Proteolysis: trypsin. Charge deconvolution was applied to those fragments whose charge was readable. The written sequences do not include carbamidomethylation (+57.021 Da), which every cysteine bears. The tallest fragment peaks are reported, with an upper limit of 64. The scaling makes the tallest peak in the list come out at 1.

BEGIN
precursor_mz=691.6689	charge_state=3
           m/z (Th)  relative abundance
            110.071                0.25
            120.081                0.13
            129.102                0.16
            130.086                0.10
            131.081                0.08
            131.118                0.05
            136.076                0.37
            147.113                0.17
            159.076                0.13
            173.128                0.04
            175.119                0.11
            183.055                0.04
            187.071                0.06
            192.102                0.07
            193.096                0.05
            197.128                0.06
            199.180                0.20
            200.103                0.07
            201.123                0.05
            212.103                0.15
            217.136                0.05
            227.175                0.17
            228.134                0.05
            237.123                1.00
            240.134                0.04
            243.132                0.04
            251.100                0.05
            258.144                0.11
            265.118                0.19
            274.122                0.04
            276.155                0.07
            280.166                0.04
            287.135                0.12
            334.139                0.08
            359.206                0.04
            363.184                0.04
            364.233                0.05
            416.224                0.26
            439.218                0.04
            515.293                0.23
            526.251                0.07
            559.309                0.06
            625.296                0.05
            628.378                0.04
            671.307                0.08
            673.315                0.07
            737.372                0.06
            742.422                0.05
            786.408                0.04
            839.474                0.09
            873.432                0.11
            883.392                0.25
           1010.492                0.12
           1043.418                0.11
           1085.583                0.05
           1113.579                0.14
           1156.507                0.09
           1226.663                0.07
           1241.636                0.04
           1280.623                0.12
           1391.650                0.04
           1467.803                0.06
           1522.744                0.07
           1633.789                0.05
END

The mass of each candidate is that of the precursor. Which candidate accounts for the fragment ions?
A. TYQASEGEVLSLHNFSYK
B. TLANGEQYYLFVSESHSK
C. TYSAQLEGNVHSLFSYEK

Choose C, TYSAQLEGNVHSLFSYEK. Matching the b and y ions to the spectrum gives 3 for A, 1 for B and 11 for C.

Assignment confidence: secure, 99%
Ions assigned: 110.071 (Imm-H), 120.081 (Imm-F), 129.102 (y1-H2O), 130.086 (y1-NH3), 131.081 (internal SA-CO), 136.076 (Imm-Y), 147.113 (y1), 159.076 (internal SA), 173.128 (internal SL-CO), 187.071 (internal EG), 200.103 (internal AQ), 201.123 (internal SL), 237.123 (a2), 243.132 (internal LE), 258.144 (y2-H2O), 265.118 (b2), 276.155 (y2), 287.135 (internal SAQ), 334.139 (b3-H2O), 439.218 (y3), 526.251 (y4), 673.315 (y5), 786.408 (y6), 873.432 (y7), 1010.492 (y8), 1280.623 (y11), 1391.650 (y12-H2O), 1522.744 (y13), 1633.789 (y14-NH3)